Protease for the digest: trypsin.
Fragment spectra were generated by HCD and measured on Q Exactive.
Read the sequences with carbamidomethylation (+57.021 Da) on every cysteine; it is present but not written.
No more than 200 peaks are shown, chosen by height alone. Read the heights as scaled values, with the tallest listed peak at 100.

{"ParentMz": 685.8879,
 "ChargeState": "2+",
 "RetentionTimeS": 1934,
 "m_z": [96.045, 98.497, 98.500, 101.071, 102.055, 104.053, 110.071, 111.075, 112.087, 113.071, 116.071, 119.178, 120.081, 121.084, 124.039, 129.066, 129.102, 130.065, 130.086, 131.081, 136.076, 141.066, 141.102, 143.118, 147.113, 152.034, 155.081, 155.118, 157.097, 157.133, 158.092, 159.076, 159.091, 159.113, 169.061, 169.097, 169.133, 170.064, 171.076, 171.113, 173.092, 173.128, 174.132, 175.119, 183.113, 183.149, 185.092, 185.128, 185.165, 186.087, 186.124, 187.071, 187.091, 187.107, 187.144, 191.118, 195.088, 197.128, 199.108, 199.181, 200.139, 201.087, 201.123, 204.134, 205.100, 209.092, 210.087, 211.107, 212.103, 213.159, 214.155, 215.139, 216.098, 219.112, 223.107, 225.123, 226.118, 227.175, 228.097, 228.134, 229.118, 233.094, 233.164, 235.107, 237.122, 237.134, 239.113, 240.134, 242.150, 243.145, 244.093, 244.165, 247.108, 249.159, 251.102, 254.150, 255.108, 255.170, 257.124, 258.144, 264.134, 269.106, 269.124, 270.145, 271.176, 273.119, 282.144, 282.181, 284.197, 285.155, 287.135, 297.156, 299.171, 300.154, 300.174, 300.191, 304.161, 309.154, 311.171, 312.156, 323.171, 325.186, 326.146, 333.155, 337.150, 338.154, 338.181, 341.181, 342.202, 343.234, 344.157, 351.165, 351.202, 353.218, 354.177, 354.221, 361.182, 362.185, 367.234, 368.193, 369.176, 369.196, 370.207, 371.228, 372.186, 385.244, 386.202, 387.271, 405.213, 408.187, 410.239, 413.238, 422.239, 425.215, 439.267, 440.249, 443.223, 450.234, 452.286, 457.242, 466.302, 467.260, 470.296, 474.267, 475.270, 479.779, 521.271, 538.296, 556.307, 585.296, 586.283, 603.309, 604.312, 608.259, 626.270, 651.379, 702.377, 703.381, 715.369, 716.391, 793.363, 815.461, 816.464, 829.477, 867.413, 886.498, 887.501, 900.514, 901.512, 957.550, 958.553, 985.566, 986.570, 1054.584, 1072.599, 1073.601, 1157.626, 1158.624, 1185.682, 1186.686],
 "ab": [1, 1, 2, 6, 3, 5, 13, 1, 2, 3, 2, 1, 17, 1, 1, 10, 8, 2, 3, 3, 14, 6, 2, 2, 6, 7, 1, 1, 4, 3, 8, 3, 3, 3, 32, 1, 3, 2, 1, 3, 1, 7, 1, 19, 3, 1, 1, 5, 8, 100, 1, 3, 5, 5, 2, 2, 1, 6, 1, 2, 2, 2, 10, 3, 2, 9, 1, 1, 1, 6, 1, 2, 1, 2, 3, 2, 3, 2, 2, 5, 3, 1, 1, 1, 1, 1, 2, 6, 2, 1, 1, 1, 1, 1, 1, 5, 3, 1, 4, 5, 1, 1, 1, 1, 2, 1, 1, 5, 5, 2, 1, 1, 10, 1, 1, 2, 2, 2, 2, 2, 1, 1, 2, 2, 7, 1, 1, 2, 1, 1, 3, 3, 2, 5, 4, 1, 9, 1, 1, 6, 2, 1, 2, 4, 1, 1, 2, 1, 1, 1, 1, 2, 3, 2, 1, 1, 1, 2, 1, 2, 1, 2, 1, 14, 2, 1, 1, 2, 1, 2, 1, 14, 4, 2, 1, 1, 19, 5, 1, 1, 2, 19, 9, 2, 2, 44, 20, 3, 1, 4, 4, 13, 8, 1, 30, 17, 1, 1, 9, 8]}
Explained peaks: Q immonium (101.071); E immonium (102.055); R-NH3 immonium (112.087); int. VA-CO (143.118); int. AL-CO (157.133); a2 (158.092); int. GE-CO (159.076); int. SV-CO (159.113); b2-NH3 (169.061); int. SV-H2O (169.097); b2-NH3 isotope (170.064); int. VA (171.113); int. IS-CO (173.128); int. IS-CO isotope (174.132); y1 (175.119); int. IS-H2O (183.113); int. AL (185.128); int. LV-CO (185.165); b2 (186.087); int. GE (187.071); b2 isotope (187.091); int. SV (187.107); int. IS (201.123); int. VE-H2O (211.107); int. LV (213.159); int. QI-CO (214.155); int. VE (229.118); int. SVA-H2O (240.134); int. QI (242.150); int. SVA (258.144); a3 (271.176); b3-NH3 (282.144); int. ISV-H2O (282.181); int. VAL (284.197); y2-NH3 (287.135); b3 (299.171); int. ELG (300.154); b3 isotope (300.174); int. ISV (300.191); y2 (304.161); int. LVE (342.202); y3-NH3 (344.157); y3 (361.182); y3 isotope (362.185); b4-H2O (368.193); b4-NH3 (369.176); b4-H2O isotope (369.196); int. ISVA (371.228); b4 (386.202); int. ALVE (413.238); y4-NH3 (457.242); b5-H2O (467.260); y4 (474.267); y4 isotope (475.270); b6-H2O (538.296); b6 (556.307); y5-H2O (585.296); y5-NH3 (586.283); y5 (603.309); y5 isotope (604.312); b7-H2O (651.379); y6 (702.377); y6 isotope (703.381); y7 (815.461); y7 isotope (816.464); y8 (886.498); y8 isotope (887.501); y9 (985.566); y9 isotope (986.570); y10-H2O (1054.584); y10 (1072.599); y10 isotope (1073.601); y11 (1185.682); y11 isotope (1186.686)
Plausible peptides: {"GQISVALVELGER": "99%"}
Calculated mass: 1369.7565 Da | Error: +3.4 ppm | Explained intensity: 65% | Bond coverage: 11 of 12 | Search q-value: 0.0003